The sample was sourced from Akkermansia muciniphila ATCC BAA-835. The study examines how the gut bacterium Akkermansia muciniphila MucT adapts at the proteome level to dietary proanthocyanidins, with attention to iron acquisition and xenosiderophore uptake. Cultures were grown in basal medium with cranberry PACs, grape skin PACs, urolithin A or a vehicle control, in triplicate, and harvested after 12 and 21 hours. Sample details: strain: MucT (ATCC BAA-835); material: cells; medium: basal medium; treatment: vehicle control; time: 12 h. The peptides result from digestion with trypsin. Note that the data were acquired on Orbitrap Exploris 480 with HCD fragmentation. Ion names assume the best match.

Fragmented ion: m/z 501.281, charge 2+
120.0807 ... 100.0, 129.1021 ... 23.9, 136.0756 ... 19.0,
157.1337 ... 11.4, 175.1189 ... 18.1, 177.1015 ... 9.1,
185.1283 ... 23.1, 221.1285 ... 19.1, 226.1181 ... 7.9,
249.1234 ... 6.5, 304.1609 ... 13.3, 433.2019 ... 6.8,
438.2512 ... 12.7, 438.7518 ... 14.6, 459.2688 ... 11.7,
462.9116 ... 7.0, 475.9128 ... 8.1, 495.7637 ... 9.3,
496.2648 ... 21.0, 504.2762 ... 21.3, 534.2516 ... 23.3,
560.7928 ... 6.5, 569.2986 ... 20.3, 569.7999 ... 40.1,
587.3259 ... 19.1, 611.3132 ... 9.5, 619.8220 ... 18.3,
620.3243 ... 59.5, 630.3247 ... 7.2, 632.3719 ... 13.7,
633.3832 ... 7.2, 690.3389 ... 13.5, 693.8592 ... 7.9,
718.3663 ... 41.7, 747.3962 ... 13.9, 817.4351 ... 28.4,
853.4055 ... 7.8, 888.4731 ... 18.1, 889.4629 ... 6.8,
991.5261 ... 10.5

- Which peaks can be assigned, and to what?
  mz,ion
175.1189,y1
459.2688,y4
587.3259,y5
718.3663,y6
817.4351,y7
888.4731,y8
185.1283,b2
157.1337,a2

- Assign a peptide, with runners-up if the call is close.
  IAVMQVQGR
ID confidence: very strong
Likely interfering peptide: EYNKIYGVTEER, charge 3, m/z 500.92; its peaks: y2 304.1609, y3 433.2019, y4 534.2516, y6 690.3389, y7 853.4055